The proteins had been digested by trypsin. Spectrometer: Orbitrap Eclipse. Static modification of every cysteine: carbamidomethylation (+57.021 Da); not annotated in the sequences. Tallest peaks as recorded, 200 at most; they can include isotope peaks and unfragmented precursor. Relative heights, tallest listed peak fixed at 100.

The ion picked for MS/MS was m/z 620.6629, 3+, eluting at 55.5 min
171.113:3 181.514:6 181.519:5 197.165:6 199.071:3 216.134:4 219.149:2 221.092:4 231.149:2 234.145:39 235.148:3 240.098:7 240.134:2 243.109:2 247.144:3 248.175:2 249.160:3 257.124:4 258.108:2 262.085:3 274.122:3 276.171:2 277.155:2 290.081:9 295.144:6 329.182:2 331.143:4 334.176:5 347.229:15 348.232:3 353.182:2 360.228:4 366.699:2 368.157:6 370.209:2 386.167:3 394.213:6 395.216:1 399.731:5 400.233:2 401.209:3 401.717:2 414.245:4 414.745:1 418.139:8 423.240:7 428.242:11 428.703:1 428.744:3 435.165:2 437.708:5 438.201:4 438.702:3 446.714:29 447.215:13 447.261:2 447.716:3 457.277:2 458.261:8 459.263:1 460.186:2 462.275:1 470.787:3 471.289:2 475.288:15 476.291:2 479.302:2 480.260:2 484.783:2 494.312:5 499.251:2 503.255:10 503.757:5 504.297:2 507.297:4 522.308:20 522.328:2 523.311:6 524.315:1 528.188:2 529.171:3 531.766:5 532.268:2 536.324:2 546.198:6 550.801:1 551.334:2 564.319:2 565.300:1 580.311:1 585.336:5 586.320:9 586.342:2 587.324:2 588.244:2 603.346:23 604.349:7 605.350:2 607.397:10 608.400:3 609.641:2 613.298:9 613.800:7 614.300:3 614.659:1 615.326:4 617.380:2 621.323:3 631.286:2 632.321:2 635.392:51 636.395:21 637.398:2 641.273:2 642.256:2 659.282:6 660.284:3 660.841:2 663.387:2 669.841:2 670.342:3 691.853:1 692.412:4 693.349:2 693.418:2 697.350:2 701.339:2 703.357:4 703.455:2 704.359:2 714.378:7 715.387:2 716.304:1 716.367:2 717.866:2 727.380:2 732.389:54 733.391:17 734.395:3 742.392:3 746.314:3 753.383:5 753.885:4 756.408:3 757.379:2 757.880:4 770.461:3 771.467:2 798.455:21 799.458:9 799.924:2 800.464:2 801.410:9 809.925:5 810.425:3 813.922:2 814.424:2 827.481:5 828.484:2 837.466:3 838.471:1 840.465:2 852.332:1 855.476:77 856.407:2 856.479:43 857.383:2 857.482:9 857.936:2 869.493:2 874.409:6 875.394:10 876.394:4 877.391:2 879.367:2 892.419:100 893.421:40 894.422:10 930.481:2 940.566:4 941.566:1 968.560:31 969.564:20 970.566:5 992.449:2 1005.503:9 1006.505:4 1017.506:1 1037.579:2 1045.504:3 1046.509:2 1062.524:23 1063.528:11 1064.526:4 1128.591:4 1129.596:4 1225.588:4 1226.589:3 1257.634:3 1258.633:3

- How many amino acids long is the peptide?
  A total of 15 residues.

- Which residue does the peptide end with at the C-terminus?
  Lysine, i.e. K.

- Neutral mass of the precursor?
  1858.967 Da, obtained as 3 × (m/z − 1.00728).

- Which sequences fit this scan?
  KFFVLYGLCEQQLSK
Confidence in the match: 99%

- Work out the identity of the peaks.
  171.113 -> internal GL | 216.134 -> y2-H2O | 219.149 -> internal FV-CO | 221.092 -> internal YG | 234.145 -> y2 | 235.148 -> y2 13C | 240.098 -> internal EQ-H2O | 247.144 -> internal FV | 248.175 -> a2 | 249.160 -> internal LY-CO | 257.124 -> internal QQ | 258.108 -> internal EQ | 262.085 -> internal CE-CO | 274.122 -> internal LC | 276.171 -> b2 | 277.155 -> internal LY | 290.081 -> internal CE | 295.144 -> internal FF | 329.182 -> internal QLS | 331.143 -> internal GLC | 334.176 -> internal LYG | 347.229 -> y3 | 348.232 -> y3 13C | 360.228 -> internal FVL | 366.699 -> y6++ | 368.157 -> internal EQQ-H2O | 370.209 -> internal QQL | 386.167 -> internal EQQ | 394.213 -> internal FFV | 395.216 -> internal FFV 13C | 399.731 -> b6++ | 400.233 -> b6++ 13C | 418.139 -> internal CEQ | 423.240 -> b3 | 428.242 -> b7++ | 428.744 -> b7++ 13C | 437.708 -> y7-H2O++ | 438.201 -> y7-NH3++ | 438.702 -> y7-NH3++ 13C | 446.714 -> y7++ | 447.215 -> y7++ 13C | 447.261 -> internal LYGL | 447.716 -> y7++ 13C2 | 457.277 -> y4-H2O | 458.261 -> y4-NH3 | 459.263 -> y4-NH3 13C | 460.186 -> internal GLCE | 475.288 -> y4 | 476.291 -> y4 13C | 484.783 -> b8++ | 494.312 -> a4 | 499.251 -> internal EQQL | 503.255 -> y8++ | 503.757 -> y8++ 13C | 504.297 -> b4-H2O | 507.297 -> internal FFVL | 522.308 -> b4 | 523.311 -> b4 13C | 524.315 -> b4 13C2 | 531.766 -> y9++ | 532.268 -> y9++ 13C | 546.198 -> internal CEQQ | 585.336 -> y5-H2O | 586.320 -> y5-NH3 | 586.342 -> y5-H2O 13C | 587.324 -> y5-NH3 13C | 603.346 -> y5 | 604.349 -> y5 13C | 605.350 -> y5 13C2 | 607.397 -> a5 | 608.400 -> a5 13C | 613.298 -> y10++ | 613.800 -> y10++ 13C | 614.300 -> y10++ 13C2 | 614.659 -> precursor-H2O+++ | 617.380 -> b5-H2O | 635.392 -> b5 | 636.395 -> b5 13C | 637.398 -> b5 13C2 | 660.841 -> y11-H2O++ | 669.841 -> y11++ | 670.342 -> y11++ 13C | 693.349 -> b11++ | 714.378 -> y6-H2O | 715.387 -> y6-H2O 13C | 732.389 -> y6 | 733.391 -> y6 13C | 734.395 -> y6 13C2 | 757.379 -> b12++ | 770.461 -> a6 | 771.467 -> a6 13C | 798.455 -> b6 | 799.458 -> b6 13C | 800.464 -> b6 13C2 | 813.922 -> b13++ | 814.424 -> b13++ 13C | 827.481 -> a7 | 828.484 -> a7 13C | 837.466 -> b7-H2O | 838.471 -> b7-H2O 13C | 855.476 -> b7 | 856.479 -> b7 13C | 857.482 -> b7 13C2 | 857.936 -> y14-NH3++ | 874.409 -> y7-H2O | 875.394 -> y7-NH3 | 876.394 -> y7-NH3 13C | 877.391 -> y7-NH3 13C2 | 892.419 -> y7 | 893.421 -> y7 13C | 894.422 -> y7 13C2 | 940.566 -> a8 | 941.566 -> a8 13C | 968.560 -> b8 | 969.564 -> b8 13C | 970.566 -> b8 13C2 | 1005.503 -> y8 | 1006.505 -> y8 13C | 1045.504 -> y9-NH3 | 1046.509 -> y9-NH3 13C | 1062.524 -> y9 | 1063.528 -> y9 13C | 1064.526 -> y9 13C2 | 1128.591 -> b9 | 1129.596 -> b9 13C | 1225.588 -> y10 | 1226.589 -> y10 13C | 1257.634 -> b10 | 1258.633 -> b10 13C

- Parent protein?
  Dynein gamma chain, flagellar outer arm (ODA2, Q39575), residues 1971 to 1985; the same sequence is also encoded elsewhere (other genes: 1).

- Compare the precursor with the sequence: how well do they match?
  The theoretical m/z is 620.6623, which gives an error of +0.9 ppm.